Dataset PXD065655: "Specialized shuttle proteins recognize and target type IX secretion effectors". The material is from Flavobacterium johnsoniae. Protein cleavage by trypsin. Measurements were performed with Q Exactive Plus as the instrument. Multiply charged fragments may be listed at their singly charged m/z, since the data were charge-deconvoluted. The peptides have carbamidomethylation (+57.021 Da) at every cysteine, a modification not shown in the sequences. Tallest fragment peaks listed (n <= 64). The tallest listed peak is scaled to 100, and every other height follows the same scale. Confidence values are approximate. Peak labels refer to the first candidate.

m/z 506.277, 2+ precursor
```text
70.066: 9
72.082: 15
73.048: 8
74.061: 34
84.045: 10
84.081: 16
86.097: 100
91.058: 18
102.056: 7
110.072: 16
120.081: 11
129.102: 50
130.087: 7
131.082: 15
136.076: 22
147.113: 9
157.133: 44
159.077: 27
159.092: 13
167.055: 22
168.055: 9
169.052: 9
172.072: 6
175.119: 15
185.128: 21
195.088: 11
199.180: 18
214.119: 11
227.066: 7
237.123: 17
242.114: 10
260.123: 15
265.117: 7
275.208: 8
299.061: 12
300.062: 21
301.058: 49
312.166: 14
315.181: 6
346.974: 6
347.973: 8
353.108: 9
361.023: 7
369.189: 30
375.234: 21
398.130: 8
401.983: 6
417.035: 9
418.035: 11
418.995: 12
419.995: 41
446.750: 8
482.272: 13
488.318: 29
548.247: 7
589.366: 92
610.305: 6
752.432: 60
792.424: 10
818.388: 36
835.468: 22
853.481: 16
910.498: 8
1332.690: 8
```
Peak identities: 175.12 -> y(1) +R; 375.23 -> y(3) +TV; 488.32 -> y(4) +I; 589.37 -> y(5) +T; 752.43 -> y(6) +Y; 853.48 -> y(7) +T; 910.50 -> y(8) +G; 159.08 -> b(2) +TG; 260.12 -> b(3) +T; 835.47 -> y(7)-H2O; 446.75 -> y(8)-H2O(2+); 242.11 -> b(3)-H2O; 74.06 -> a(1); 131.08 -> a(2); 237.12 -> internal-TY-CO; 265.12 -> internal-TY; 72.08 -> V immonium; 86.10 -> L/I immonium; 136.08 -> Y immonium
Leading candidate: TGTYTITVR
Estimated confidence: 99%
Lower-ranked matches: none
Molecular formula: C44H74N12O15
Theoretical neutral mass: 1010.5397 Da
Explained intensity: 44%
Bonds covered: 7 of 8
From protein: Gliding motility-associated C-terminal domain-containing protein (BKM63_05945, A0A1J7BUM7)
Location: 5745-5753
Protein's organism: Flavobacterium johnsoniae
Order taken from the database: T7-V8